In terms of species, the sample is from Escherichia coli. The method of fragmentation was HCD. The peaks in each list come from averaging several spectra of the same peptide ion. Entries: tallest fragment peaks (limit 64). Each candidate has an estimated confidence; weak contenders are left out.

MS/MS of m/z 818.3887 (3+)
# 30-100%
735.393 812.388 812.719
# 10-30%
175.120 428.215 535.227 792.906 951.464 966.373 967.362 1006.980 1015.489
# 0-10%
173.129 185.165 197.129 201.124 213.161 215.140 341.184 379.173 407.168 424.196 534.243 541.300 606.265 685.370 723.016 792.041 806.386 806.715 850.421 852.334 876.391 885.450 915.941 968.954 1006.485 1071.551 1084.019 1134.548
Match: QGTHQAMDDIRESVAELAYYR
Match confidence: high
Lower-ranked matches: -
Mods: none
Calculated mass: 2452.1441 Da
Bond coverage: 12 of 20
Taxon: Escherichia coli
Order taken from the database: Q1-G2, I10-E12, S13-V14, A15-E16, L17-Y20
Peak labels: {"175.120": "y_1", "407.168": "b_4-NH3", "424.196": "b_4", "534.243": "b_5-H2O", "535.227": "b_5-NH3", "606.265": "b_6-NH3", "685.370": "y_5", "723.016": "y_18+++", "735.393": "y_12++", "792.906": "y_13++", "812.388": "p-H2O+++", "812.719": "p-NH3+++", "850.421": "y_14++", "852.334": "b_8-NH3", "876.391": "b_16-NH3++", "885.450": "y_7", "915.941": "y_15++", "951.464": "y_16++", "966.373": "b_9-H2O", "967.362": "b_9-NH3", "1006.485": "y_17-H2O++", "1006.980": "y_17-NH3++", "1015.489": "y_17++", "1071.551": "y_9", "1084.019": "y_18++", "1134.548": "y_19++"}